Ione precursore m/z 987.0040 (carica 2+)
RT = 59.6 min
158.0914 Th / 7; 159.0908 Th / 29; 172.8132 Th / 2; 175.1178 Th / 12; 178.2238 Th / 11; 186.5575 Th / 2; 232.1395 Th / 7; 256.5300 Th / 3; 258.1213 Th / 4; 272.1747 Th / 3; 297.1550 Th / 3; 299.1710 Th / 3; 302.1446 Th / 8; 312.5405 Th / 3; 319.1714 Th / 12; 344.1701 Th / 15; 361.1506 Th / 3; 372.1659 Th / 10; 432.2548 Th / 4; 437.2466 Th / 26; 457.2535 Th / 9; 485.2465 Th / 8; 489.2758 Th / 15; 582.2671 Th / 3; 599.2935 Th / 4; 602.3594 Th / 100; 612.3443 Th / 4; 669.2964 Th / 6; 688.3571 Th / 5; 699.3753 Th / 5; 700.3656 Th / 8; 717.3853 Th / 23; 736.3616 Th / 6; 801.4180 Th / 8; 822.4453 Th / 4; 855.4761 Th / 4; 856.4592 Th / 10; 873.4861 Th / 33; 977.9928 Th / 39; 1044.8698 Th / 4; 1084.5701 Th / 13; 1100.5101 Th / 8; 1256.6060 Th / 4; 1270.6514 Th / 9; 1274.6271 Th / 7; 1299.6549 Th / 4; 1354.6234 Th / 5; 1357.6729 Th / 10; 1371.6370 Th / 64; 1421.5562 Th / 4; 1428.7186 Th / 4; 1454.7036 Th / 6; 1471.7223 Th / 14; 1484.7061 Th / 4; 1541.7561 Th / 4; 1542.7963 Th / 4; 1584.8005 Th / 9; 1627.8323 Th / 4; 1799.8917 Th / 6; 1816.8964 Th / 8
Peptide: GGAWLNSWLDRDLGISGR
Confidence in the match: high, 99%
Mods: none
Formula: C87H133N27O26
Theoretical neutral mass: 1971.9915 Da
Mass error: +1.0 ppm
Explained intensity: 81%
Protein: Probable M18 family aminopeptidase 2 (apeB, I7FLC6)
Residues: 104-121
Species: Mycolicibacterium smegmatis
Precursor neutral mass: 1971.993 Da
Cleavage: one end was not made by the enzyme
Order not fixed by the main ion series: G1-W4, S7-D10
Ion assignments: 175.1178 is y1, 232.1395 is y2, 319.1714 is y3, 432.2548 is y4, 489.2758 is y5, 602.3594 is y6, 717.3853 is y7, 873.4861 is y8, 801.4180 is y14^2, 372.1659 is b4, 485.2465 is b5, 599.2935 is b6, 1100.5101 is b10, 1256.6060 is b11, 1371.6370 is b12, 1541.7561 is b14, 302.1446 is y3-NH3, 699.3753 is y7-H2O, 700.3656 is y7-NH3, 855.4761 is y8-H2O, 856.4592 is y8-NH3, 1084.5701 is y10-NH3, 1270.6514 is y11-NH3, 1357.6729 is y12-NH3, 1471.7223 is y13-NH3, 736.3616 is y13-NH3^2, 1584.8005 is y14-NH3, 582.2671 is b6-NH3, 669.2964 is b7-NH3, 1354.6234 is b12-NH3, 158.0914 is a3, 344.1701 is a4, 457.2535 is a5, 977.9928 is precursor-H2O^2, 258.1213 is AW internal, 159.0908 is immonium W

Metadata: organism=Mycolicibacterium smegmatis. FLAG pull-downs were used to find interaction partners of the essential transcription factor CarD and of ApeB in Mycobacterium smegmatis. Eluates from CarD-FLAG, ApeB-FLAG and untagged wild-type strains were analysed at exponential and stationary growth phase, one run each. Peptides were generated by digestion with trypsin. Tandem mass spectra were obtained on Orbitrap Fusion Lumos by means of HCD fragmentation.